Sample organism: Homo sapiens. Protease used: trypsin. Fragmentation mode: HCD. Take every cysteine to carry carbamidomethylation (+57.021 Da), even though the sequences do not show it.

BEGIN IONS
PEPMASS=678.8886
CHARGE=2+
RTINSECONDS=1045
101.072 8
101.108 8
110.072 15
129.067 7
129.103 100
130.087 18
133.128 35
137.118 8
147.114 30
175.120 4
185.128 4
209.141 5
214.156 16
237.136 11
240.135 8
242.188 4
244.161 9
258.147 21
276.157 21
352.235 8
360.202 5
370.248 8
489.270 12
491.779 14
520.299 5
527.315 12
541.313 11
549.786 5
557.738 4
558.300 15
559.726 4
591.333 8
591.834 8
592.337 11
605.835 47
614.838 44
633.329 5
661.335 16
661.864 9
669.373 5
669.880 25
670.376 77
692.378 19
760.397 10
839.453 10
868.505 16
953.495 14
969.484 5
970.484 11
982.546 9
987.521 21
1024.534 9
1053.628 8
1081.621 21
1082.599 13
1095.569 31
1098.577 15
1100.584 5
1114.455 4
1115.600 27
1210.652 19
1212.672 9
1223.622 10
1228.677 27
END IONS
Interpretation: KLQNIRDNVEK (prob. 99%)
Formula: C57H101N19O19; Precursor error: +7.8 ppm; Intensity explained: 63%; Backbone bonds with an ion: 8 of 10; Organism: Homo sapiens
Ion assignments:
| m/z | ion |
|---|---|
| 101.072 | imm Q |
| 101.108 | a1 |
| 129.103 | y1-H2O |
| 130.087 | y1-NH3 |
| 147.114 | y1 |
| 242.188 | b2 |
| 258.147 | y2-H2O |
| 276.157 | y2 |
| 352.235 | b3-H2O |
| 370.248 | b3 |
| 489.270 | y4 |
| 491.779 | b8^2 |
| 541.313 | b9^2 |
| 549.786 | y9-NH3^2 |
| 558.300 | y9^2 |
| 605.835 | b10^2 |
| 614.838 | y10^2 |
| 669.880 | prec-H2O^2 |
| 670.376 | prec-NH3^2 |
| 760.397 | y6 |
| 868.505 | b7 |
| 982.546 | b8 |
| 987.521 | y8 |
| 1053.628 | a9 |
| 1081.621 | b9 |
| 1115.600 | y9 |
| 1210.652 | b10 |
| 1228.677 | y10 |